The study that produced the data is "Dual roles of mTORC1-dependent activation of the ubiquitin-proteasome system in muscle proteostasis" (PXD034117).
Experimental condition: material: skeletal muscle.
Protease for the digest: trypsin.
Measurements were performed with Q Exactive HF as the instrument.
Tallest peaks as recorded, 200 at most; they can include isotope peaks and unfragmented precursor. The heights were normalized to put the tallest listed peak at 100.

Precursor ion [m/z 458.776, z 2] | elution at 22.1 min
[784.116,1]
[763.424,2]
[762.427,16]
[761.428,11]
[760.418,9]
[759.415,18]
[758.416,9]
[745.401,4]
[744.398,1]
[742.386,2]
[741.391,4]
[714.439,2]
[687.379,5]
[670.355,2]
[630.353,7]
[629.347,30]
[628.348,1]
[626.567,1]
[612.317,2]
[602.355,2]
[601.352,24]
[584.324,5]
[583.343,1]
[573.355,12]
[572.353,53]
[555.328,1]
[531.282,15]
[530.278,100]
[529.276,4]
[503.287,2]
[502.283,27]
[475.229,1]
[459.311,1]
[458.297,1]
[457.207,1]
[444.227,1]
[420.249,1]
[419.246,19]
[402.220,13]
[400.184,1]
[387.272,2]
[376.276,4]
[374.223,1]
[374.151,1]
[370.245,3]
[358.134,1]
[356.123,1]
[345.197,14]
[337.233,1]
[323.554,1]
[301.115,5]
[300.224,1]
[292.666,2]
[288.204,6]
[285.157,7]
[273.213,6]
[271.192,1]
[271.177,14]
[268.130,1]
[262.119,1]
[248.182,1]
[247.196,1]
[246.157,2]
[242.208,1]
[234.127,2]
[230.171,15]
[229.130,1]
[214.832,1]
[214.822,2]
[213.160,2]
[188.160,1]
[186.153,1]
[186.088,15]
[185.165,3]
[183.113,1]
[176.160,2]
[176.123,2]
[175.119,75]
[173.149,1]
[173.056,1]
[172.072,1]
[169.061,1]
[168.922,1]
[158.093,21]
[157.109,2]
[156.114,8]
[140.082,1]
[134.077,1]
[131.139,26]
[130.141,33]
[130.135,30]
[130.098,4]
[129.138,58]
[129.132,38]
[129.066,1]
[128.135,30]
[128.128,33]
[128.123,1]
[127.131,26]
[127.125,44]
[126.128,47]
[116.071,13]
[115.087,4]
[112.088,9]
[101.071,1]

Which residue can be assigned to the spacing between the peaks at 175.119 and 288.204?
The difference is 113.085, which corresponds to leucine or isoleucine (L/I), residue mass 113.084.

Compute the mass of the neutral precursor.
In daltons, 915.537, from (m/z − 1.00728) × 2.

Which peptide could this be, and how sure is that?
(tmt)-DGAGVLR - 0.95

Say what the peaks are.
101.071 -> GA-28 internal, 112.088 -> imm. R-17, 126.128 -> reporter ion, 127.125 -> reporter ion, 127.131 -> reporter ion, 128.123 -> reporter ion, 128.128 -> reporter ion, 128.135 -> reporter ion, 129.066 -> GA internal, 129.132 -> reporter ion, 129.138 -> reporter ion, 130.135 -> reporter ion, 130.141 -> reporter ion, 131.139 -> reporter ion, 157.109 -> y1-18, 158.093 -> y1-17, 175.119 -> y1, 176.123 -> y1 M+1, 185.165 -> VL-28 internal, 186.088 -> GAG internal, 213.160 -> VL internal, 230.171 -> intact tag, 271.177 -> y2-17, 285.157 -> GAGV internal, 288.204 -> y2, 345.197 -> b1, 370.245 -> y3-17, 374.223 -> a2, 387.272 -> y3, 402.220 -> b2, 502.283 -> a4, 503.287 -> a4 M+1, 530.278 -> b4, 531.282 -> b4 M+1, 555.328 -> y6-17, 572.353 -> y6, 573.355 -> y6 M+1, 601.352 -> a5, 602.355 -> a5 M+1, 629.347 -> b5, 630.353 -> b5 M+1

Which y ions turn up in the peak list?
y1, y2, y3 and y6.

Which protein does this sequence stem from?
Uncharacterized protein (Rnf169, Q8C6B8), residues 2 to 8.